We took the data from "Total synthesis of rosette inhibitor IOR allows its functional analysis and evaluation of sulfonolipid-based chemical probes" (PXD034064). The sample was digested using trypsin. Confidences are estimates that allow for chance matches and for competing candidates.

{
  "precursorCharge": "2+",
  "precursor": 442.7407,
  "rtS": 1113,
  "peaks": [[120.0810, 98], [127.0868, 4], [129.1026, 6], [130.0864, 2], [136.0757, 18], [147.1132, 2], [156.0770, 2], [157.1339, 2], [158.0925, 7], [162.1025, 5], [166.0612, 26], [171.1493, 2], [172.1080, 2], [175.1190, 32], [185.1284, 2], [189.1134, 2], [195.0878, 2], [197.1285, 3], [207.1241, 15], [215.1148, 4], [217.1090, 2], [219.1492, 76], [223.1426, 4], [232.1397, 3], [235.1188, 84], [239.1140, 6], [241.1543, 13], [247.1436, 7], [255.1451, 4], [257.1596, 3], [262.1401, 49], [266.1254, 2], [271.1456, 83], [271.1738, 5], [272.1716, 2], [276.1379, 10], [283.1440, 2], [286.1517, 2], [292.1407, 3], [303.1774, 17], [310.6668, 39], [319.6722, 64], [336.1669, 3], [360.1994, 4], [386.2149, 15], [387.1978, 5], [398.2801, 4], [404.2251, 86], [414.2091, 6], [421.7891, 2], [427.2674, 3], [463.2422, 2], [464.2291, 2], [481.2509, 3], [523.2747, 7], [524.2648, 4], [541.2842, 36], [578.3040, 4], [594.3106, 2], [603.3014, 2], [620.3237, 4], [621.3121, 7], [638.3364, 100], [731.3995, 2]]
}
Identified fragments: {"120.0810": "Imm-F", "158.0925": "y1-NH3", "175.1190": "y1", "197.1285": "internal-VP", "207.1241": "internal-PH-CO", "215.1148": "y2-NH3", "219.1492": "a2", "232.1397": "y2", "235.1188": "internal-PH", "239.1140": "internal-HT", "247.1436": "b2", "262.1401": "y5-H2O^2", "271.1456": "y5^2", "286.1517": "y3-NH3", "303.1774": "y3", "310.6668": "y6-H2O^2", "319.6722": "y6^2", "336.1669": "internal-PHT", "360.1994": "y7-H2O^2", "386.2149": "y4-H2O", "387.1978": "y4-NH3", "404.2251": "y4", "463.2422": "b4-H2O", "481.2509": "b4", "523.2747": "y5-H2O", "541.2842": "y5", "620.3237": "y6-H2O", "621.3121": "y6-NH3", "638.3364": "y6"}
Best candidate: FVPHTAGR, very strong, 99%
Modified residues: none
Formula: C40H61N13O10
Monoisotopic mass: 883.4664 Da
Precursor error: +0.5 ppm
Backbone bonds with an ion: 6 of 7
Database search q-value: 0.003
Protein: Ribosomal protein S5 (PTSG_05815, F2UCV6)
Position in protein: 63-70
Taxon: Salpingoeca rosetta
Order not fixed by the main ion series: F1-V2